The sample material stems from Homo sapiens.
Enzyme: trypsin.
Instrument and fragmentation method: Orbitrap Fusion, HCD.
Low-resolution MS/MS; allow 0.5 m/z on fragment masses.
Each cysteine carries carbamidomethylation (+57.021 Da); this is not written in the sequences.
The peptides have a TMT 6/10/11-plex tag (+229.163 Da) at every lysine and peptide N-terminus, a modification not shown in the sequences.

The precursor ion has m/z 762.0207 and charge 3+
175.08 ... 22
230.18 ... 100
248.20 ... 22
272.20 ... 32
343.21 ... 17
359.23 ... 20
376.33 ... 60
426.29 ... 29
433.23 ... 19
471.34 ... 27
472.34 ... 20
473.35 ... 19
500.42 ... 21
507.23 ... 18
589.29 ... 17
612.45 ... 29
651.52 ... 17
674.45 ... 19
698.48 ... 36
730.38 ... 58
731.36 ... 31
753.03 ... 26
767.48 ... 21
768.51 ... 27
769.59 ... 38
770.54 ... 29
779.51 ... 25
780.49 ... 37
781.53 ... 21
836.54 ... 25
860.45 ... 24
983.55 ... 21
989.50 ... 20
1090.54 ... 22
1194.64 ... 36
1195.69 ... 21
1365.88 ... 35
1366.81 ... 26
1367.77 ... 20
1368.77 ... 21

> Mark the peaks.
{"y1": 175.08, "y2": 272.20, "b1": 359.23, "y4": 426.29, "y5": 612.45, "b10++": 651.52, "b4": 674.45, "b12++ or y13-H2O++": 768.51, "y7": 836.54, "b6": 860.45, "y8": 983.55, "b7": 989.50, "b8": 1090.54, "y10": 1194.64, "y10 isotope": 1195.69}

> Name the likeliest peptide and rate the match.
EEGEGEETPNFSHWGPPR (confident)

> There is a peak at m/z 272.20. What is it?
The ion y2 accounts for m/z 272.20: the last 2 residues (PR), charge 1+.

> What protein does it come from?
InaD-like protein (PATJ, Q8NI35), residues 1050 to 1067.